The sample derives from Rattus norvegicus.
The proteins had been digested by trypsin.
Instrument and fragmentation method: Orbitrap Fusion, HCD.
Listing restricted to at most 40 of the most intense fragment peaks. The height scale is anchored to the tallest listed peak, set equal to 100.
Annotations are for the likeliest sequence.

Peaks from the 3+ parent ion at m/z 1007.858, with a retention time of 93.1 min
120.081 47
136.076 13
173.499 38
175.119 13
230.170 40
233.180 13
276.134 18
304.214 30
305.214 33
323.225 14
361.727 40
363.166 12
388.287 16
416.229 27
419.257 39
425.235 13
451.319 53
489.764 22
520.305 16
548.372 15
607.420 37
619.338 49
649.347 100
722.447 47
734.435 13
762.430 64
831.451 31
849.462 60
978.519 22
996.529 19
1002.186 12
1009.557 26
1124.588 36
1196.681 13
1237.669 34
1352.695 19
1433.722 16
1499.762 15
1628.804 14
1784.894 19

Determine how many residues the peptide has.
21 residues.

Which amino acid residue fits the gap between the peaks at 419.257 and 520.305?
Between the peaks lies a gap of 101.048, matching threonine (T), for which the residue mass is 101.048.

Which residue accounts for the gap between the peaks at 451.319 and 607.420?
The step is 156.101; arginine (R) has residue mass 156.101 and matches it.

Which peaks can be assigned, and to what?
mz,ion
451.319,y1
607.420,y2
304.214,y2++
722.447,y3
361.727,y3++
1009.557,y6
619.338,y8++
1352.695,y9
1499.762,y10
1628.804,y11
419.257,b1
520.305,b2
649.347,b3
762.430,b4
849.462,b5
996.529,b6
1124.588,b7
1237.669,b8
1784.894,b13
831.451,b5-H2O
978.519,b6-H2O
734.435,a4
1002.186,parent-NH3+++
276.134,FQ internal
363.166,SFQ internal
120.081,immonium F
305.214,cleaved tag

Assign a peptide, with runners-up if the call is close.
1) (+304.21)-NTEISFQLGVEFDEVTADDRK(+304.21)	99%